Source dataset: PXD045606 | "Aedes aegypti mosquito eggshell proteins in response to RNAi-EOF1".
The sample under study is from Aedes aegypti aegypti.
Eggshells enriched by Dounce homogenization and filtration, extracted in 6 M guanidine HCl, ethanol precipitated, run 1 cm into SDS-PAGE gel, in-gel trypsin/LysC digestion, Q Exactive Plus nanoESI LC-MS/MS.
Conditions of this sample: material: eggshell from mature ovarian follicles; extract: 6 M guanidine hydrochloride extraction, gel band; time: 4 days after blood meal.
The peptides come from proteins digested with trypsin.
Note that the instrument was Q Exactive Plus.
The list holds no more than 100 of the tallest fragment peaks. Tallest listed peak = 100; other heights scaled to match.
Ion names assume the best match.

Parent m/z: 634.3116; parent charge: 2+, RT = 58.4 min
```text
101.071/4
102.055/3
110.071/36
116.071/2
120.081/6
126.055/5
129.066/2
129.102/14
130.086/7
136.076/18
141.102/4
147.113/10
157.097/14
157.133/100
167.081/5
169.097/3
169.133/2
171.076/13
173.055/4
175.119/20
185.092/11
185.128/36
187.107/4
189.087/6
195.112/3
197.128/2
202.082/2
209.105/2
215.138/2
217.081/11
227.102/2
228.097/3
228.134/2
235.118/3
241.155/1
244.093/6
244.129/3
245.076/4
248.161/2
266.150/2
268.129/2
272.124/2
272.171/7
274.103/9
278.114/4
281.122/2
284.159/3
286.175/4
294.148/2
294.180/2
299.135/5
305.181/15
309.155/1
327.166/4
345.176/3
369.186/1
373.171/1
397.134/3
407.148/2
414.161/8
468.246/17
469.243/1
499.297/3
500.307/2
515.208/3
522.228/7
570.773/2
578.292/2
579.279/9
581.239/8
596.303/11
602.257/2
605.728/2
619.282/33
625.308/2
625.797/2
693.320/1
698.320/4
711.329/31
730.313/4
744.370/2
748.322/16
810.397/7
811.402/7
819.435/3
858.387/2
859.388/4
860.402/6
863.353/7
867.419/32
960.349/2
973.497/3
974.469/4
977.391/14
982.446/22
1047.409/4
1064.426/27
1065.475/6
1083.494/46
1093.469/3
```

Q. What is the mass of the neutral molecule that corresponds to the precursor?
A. Taking the proton mass 1.00728 off the m/z and then multiplying by 2 gives 1266.609 Da.

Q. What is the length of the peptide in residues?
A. 12 residues.

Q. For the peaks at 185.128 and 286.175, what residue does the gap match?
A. Taking the difference yields 101.047, in agreement with threonine (T), residue mass 101.048.

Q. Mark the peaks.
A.
* 101.071 = immonium Q
* 129.102 = y1-H2O
* 130.086 = y1-NH3
* 136.076 = immonium Y
* 147.113 = y1
* 157.097 = int GV
* 157.133 = a2
* 173.055 = int DG
* 185.128 = b2
* 189.087 = int TD-CO
* 197.128 = int IT-H2O
* 215.138 = int IT
* 217.081 = int TD
* 244.093 = int DQ
* 248.161 = y2
* 272.124 = int DGV
* 274.103 = int TDG
* 286.175 = b3
* 305.181 = y3
* 373.171 = int TDGV
* 468.246 = y4
* 578.292 = y5-H2O
* 579.279 = y5-NH3
* 596.303 = y5
* 625.308 = parent-H2O++
* 625.797 = parent-NH3++
* 693.320 = y6-H2O
* 711.329 = y6
* 810.397 = y7
* 811.402 = y7 isotope
* 867.419 = y8
* 982.446 = y9
* 1065.475 = y10-H2O
* 1083.494 = y10

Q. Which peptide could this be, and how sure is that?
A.
#1 AITDGVDQYGTK (99%)

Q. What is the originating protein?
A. Uncharacterized protein (5575043, A0A6I8TRR8), residues 4399 to 4410 (not unique: other genes encoding it, 1).

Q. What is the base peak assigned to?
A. The signal at m/z 157.133 is annotated a2: the first 2 residues (AI), charge 1+, minus CO.